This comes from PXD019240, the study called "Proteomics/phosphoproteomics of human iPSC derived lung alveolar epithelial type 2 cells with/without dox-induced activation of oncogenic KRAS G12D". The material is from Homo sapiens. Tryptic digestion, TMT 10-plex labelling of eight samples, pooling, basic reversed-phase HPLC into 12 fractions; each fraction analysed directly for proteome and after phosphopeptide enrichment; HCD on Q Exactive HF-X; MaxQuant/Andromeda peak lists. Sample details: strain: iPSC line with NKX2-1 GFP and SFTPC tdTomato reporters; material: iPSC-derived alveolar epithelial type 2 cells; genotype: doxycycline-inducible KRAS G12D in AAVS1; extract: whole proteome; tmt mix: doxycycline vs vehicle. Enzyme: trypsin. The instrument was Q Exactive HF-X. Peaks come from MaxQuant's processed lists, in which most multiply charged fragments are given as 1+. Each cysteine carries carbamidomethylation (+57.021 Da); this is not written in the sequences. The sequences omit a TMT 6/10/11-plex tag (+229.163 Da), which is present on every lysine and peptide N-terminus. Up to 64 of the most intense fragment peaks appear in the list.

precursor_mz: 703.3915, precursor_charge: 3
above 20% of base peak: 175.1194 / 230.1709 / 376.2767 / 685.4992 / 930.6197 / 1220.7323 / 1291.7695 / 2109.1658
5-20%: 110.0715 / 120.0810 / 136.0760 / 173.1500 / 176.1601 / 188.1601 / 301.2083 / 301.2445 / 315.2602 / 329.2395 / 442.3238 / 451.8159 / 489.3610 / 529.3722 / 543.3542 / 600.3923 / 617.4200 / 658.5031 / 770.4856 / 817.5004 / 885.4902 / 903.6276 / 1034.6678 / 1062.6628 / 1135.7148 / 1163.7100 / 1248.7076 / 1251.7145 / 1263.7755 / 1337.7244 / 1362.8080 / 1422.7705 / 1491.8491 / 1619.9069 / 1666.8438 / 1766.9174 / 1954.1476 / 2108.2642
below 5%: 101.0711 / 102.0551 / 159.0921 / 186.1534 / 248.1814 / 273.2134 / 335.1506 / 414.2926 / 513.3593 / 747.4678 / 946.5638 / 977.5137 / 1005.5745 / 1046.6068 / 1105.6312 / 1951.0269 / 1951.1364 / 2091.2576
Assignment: LVAEEGGFAVVCKDR (confidence 0.85)
Error: +1.2 ppm | Explained intensity: 26% | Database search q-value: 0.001
Peaks accounted for: 175.1194 y1+, 1005.5745 y6+, 1337.7244 y10+, 1666.8438 y13+, 442.3238 b2+, 513.3593 b3+, 885.4902 b7+, 315.2602 a1+, 102.0551 imm. E, 120.0810 imm. F, 230.1709 tag ion